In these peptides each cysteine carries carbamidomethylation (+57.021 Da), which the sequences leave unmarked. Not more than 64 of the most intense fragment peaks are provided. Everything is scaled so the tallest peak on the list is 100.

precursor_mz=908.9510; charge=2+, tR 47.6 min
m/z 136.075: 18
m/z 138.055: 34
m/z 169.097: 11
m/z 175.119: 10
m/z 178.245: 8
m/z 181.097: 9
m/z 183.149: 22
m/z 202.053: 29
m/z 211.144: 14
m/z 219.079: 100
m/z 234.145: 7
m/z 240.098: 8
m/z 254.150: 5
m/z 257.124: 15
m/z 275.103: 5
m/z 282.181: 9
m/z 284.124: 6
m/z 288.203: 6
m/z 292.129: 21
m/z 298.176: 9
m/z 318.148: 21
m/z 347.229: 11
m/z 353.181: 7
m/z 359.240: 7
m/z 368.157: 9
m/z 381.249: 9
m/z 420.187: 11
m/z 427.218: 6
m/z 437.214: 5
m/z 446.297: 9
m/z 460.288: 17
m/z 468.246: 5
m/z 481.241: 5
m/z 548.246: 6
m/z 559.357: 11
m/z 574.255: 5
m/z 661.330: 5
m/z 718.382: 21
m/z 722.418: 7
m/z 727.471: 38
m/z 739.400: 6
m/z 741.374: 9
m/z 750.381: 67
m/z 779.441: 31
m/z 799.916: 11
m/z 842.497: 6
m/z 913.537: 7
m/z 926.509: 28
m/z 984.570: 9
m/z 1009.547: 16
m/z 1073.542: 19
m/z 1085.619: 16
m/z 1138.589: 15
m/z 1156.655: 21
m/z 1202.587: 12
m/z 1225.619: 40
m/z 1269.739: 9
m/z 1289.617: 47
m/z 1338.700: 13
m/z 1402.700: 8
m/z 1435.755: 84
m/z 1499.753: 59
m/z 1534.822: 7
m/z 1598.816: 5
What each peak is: y1 +R = 175.12; y2 +L = 288.20; y3 +A = 359.24; y4 +T = 460.29; y5 +V = 559.36; y6 +Y = 722.42; y7 +G = 779.44; y8 +F = 926.51; y9 +M(ox) = 1073.54; y10 +E = 1202.59; y11 +S = 1289.62; y12 +L = 1402.70; y13 +P = 1499.75; y13^2 = 750.38; y14 +V = 1598.82; y14^2 = 799.92; b2 +AM(ox) = 219.08; b3 +V = 318.15; y9-CH4SO = 1009.55; y10-CH4SO = 1138.59; y11-CH4SO = 1225.62; y12-CH4SO = 1338.70; y13-CH4SO = 1435.76; y13-CH4SO^2 = 718.38; y13-H2O^2 = 741.37; y14-CH4SO = 1534.82; b3-CH4SO = 254.15; internal PL-CO = 183.15; internal PL = 211.14; internal PLS = 298.18; internal PLSE = 427.22; internal PLSEM(ox) = 574.26; immonium Y = 136.08
Best hit: AM(ox)VPLSEM(ox)FGYVTALR (99%)
Mods: oxidation on M2 and oxidation on M8
Elemental formula: C81H129N19O24S2
Calculated monoisotopic mass: 1815.8899 Da
Mass error: -1.4 ppm
Matched intensity: 68%
Backbone bonds with an ion: 14 of 15
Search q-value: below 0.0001
Protein: Elongation factor G (fusA, A0A0S3UJJ2)
Organism: Prevotella intermedia

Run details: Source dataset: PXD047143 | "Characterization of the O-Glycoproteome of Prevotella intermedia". The sample was obtained from Prevotella intermedia ATCC 25611 = DSM 20706. Conditions of this sample: strain: ATCC 25611. The proteins had been digested by trypsin. Measurements were performed with Orbitrap Fusion Lumos as the instrument.